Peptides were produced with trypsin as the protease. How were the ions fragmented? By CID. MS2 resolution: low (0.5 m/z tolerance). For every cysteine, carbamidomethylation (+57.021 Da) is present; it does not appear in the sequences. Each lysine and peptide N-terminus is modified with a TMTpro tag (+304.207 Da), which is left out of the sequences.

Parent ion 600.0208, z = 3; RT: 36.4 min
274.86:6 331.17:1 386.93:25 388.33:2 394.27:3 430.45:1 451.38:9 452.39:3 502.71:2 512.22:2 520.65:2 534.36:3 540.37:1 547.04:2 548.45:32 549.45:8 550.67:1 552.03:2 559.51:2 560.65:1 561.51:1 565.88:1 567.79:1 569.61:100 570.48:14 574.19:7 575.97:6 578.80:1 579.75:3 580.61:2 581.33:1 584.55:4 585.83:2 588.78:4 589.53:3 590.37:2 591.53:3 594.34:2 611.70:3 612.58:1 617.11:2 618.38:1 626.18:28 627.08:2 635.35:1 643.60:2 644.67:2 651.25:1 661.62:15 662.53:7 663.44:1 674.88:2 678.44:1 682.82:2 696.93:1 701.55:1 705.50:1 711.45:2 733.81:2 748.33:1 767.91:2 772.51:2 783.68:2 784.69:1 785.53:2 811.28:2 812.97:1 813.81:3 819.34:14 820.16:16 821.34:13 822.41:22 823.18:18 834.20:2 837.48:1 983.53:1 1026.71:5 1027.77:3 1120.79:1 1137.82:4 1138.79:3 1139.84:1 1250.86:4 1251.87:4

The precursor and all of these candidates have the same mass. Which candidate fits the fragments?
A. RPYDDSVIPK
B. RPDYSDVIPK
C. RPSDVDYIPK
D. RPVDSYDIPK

D fits best.

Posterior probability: 0.99
Ion assignments:
274.86	y2++
386.93	b4++
451.38	y1
452.39	y1 isotope
548.45	y2
549.45	y2 isotope
569.61	b7++
594.34	precursor-H2O+++
617.11	b8-H2O++
626.18	b8++
661.62	y3
662.53	y3 isotope
1026.71	y6
1027.77	y6 isotope
1137.82	b7
1138.79	b7 isotope
1250.86	b8